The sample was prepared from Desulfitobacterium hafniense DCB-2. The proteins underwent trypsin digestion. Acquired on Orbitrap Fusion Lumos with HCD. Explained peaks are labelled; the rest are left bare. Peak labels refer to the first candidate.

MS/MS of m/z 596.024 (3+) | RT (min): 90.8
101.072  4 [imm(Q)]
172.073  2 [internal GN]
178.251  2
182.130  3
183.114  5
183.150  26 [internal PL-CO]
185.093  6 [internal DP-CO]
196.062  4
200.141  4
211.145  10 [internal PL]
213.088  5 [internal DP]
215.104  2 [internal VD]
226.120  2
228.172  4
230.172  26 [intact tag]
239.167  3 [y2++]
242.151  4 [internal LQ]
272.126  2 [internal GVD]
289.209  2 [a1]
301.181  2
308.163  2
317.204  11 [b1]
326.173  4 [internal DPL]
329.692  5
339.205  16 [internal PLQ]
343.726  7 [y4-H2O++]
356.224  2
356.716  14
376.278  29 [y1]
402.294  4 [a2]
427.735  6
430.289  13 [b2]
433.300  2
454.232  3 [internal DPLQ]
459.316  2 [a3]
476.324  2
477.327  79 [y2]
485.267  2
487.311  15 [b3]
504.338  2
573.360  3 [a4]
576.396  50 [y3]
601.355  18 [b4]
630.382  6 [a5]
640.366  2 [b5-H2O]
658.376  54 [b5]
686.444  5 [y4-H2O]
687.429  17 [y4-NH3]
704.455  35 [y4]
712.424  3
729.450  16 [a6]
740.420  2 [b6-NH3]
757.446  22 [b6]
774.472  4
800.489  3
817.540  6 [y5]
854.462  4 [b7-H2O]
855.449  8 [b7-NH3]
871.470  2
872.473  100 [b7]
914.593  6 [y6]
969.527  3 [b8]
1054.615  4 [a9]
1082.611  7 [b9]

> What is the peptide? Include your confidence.
[+229.1629]-SLGNGVDPLQVTK[+229.1629], almost certain

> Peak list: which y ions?
y1, y2, y3, y4, y5 and y6.

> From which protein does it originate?
Isoleucine--tRNA ligase (ileS, B8FT35), residues 598 to 610.

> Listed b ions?
b1, b2, b3, b4, b5, b6, b7, b8 and b9.

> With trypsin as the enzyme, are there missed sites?
Zero missed sites.